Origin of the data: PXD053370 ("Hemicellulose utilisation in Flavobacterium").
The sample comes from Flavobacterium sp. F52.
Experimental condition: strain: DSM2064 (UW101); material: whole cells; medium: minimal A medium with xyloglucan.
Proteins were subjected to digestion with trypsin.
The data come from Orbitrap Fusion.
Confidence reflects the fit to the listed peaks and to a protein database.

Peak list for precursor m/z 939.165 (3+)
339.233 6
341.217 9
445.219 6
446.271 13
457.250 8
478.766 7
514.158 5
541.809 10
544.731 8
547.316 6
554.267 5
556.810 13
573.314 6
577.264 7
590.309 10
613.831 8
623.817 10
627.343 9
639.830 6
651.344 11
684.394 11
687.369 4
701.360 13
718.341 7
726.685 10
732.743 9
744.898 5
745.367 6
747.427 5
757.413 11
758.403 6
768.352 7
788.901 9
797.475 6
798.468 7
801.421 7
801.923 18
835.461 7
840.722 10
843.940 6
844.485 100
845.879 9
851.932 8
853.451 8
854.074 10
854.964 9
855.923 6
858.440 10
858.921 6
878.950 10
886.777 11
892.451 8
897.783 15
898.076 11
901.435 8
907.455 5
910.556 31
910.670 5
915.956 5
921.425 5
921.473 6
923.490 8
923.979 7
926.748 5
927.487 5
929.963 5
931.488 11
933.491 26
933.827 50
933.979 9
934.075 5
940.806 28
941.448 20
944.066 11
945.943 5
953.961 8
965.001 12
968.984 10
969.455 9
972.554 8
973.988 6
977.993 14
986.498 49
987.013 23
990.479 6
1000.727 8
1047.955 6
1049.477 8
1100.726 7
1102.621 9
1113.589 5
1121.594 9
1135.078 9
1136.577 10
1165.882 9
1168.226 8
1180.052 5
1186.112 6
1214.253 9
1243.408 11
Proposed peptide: LKN(deam)DVILISDTGMISNQQPSITTGLR (prob. 90%)
Elemental formula: C120H207N33O42S | Intensity explained: 40% | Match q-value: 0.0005 | Protein: Acetylornithine deacetylase/Succinyl-diaminopimelate desuccinylase (BB050_01256, A0A1G5B7J1) | Position in protein: 176-201 | Observed mass: 2814.473 Da | Residues the ladder does not order: L1-I6, S9-D10, G12-M13, S20-I21, T23-R26
Assigned peaks: 446.271 y4+, 541.809 y10-H2O++, 547.316 y5+, 556.810 b10++, 627.343 b12-NH3++, 651.344 y12++, 684.394 b6+, 701.360 b13++, 747.427 y7+, 797.475 b7+, 801.421 b15++, 801.923 y15++, 843.940 y16-NH3++, 844.485 y8+, 858.440 b16++, 901.435 y17-NH3++, 910.556 b8+, 933.491 prec-NH3+++, 933.827 prec-NH3+++ M+1, 972.554 y9+, 977.993 b18-NH3++, 986.498 b18++, 1135.078 b21++